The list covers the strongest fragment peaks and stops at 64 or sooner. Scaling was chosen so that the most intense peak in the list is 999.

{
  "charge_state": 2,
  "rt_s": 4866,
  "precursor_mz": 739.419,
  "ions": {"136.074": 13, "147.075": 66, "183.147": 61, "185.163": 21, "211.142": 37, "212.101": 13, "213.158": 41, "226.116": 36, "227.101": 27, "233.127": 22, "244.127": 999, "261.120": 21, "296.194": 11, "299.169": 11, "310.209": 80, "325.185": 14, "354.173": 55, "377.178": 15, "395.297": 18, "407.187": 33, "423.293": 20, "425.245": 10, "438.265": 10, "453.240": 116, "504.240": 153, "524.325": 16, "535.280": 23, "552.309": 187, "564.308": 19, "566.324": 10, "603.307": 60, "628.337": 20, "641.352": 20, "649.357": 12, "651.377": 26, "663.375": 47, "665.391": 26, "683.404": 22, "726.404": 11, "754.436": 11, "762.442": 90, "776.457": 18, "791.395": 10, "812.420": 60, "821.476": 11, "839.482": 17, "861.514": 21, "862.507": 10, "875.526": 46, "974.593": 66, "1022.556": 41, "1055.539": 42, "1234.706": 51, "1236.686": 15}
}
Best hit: VLPIPQQVVPYPQ (prob. 99%)
Elemental formula: C71H112N16O18 | Calculated monoisotopic mass: 1476.8341 Da | Cleavages seen: 9 of 12 | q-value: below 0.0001 | Termini: one end was not made by the enzyme
Marked peaks: y_2 = 244.127, internal PQQVV = 552.309, y_4 = 504.240, internal PQQV = 453.240, b_3 = 310.209, b_9 = 974.593, y_1 = 147.075, internal LP-CO = 183.147, y_5 = 603.307, internal PQQ = 354.173, b_11 = 1234.706, internal PIPQQV = 663.375, b_8 = 875.526, y_9 = 1055.539, b_2 = 213.158, internal LP = 211.142, y_2-H2O = 226.116, y_3 = 407.187, y_2-NH3 = 227.101, internal PY-CO = 233.127, internal PY = 261.120, a_2 = 185.163, b_4 = 423.293, internal PIPQQ = 564.308, a_4 = 395.297, b_7 = 776.457, imm. Y = 136.074, internal PQQVVP = 649.357, internal VVP = 296.194

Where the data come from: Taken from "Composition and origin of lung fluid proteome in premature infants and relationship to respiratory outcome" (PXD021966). Species: Homo sapiens. Experimental condition: material: tracheal aspirate; clinical group: intubated premature infant with lung injury. The proteins were cleaved with trypsin. Tandem mass spectra were obtained on Q Exactive by means of HCD fragmentation.